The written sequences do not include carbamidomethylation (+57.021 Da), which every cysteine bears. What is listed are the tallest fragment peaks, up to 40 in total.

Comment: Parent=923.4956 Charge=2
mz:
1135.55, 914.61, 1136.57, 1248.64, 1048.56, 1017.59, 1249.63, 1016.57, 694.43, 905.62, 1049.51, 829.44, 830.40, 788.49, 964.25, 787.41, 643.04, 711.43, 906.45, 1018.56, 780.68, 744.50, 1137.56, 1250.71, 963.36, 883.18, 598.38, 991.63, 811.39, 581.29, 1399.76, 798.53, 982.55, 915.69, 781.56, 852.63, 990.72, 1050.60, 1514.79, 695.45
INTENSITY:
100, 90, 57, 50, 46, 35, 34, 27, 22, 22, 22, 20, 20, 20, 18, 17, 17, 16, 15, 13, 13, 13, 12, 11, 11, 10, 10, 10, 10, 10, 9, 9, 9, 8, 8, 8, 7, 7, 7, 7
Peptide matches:
1. VVENGVISPFCDLLGVK (60%)
Neutral mass: 1844.977 Da
What each peak is: 581.29 -> b6-NH3 | 598.38 -> b6 | 694.43 -> b7-NH3 | 695.45 -> b7-NH3 iso1 | 711.43 -> b7 | 787.41 -> y7-NH3 | 798.53 -> b8 | 914.61 -> prec-H2O(2+) | 1048.56 -> y9 | 1049.51 -> y9 iso1 | 1135.55 -> y10 | 1136.57 -> y10 iso1 | 1248.64 -> y11 | 1249.63 -> y11 iso1

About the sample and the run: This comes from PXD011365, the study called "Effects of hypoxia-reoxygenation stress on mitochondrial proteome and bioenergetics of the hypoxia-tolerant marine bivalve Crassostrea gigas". Derived from Magallana gigas. Recorded for this sample: material: gill mitochondria; extract: phosphoprotein-enriched mitochondrial proteins. Proteolytic enzyme: trypsin. Fragment tolerance: 0.5 m/z.